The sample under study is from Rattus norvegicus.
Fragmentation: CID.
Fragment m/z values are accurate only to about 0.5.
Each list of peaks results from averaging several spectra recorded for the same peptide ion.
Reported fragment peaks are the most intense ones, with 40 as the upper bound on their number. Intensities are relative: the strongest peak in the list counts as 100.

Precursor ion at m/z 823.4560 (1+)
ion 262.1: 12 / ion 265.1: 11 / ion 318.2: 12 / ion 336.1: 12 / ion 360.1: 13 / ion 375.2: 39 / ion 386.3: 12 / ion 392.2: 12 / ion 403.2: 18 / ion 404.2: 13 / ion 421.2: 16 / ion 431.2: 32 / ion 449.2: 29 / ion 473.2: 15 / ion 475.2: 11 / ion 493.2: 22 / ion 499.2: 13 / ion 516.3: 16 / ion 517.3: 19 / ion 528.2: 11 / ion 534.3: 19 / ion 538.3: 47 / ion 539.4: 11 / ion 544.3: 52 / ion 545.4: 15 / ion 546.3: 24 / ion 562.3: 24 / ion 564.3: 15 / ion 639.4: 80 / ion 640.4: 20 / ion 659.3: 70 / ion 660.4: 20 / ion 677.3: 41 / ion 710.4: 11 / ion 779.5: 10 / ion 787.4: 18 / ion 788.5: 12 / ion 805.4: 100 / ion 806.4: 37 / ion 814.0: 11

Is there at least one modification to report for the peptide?
No, there is none to report.

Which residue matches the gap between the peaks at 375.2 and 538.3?
The gap amounts to 163.1; the matching residue is tyrosine (Y) at residue mass 163.1.

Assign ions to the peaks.
805.4 (p-H2O); 639.4 (y5); 659.3 (b6-H2O); 544.3 (b5-H2O); 538.3 (y4); 677.3 (b6); 375.2 (y3); 431.2 (b4-H2O); 449.2 (b4); 562.3 (b5); 660.4 (b6-H2O iso1); 640.4 (y5 iso1); 534.3 (a5); 421.2 (a4); 545.4 (b5-H2O iso1); 262.1 (y2); 710.4 (y6); 539.4 (y4 iso1)

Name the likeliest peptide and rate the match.
LATYLDK [confident]

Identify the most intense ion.
The signal at m/z 805.4 is annotated p-H2O: the whole peptide after loss of water.

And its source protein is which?
Keratin, type I cytoskeletal 14 (Krt14, Q6IFV1), residues 133 to 139.

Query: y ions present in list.
y2, y3, y4, y5 and y6.

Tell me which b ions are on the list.
b4, b5 and b6.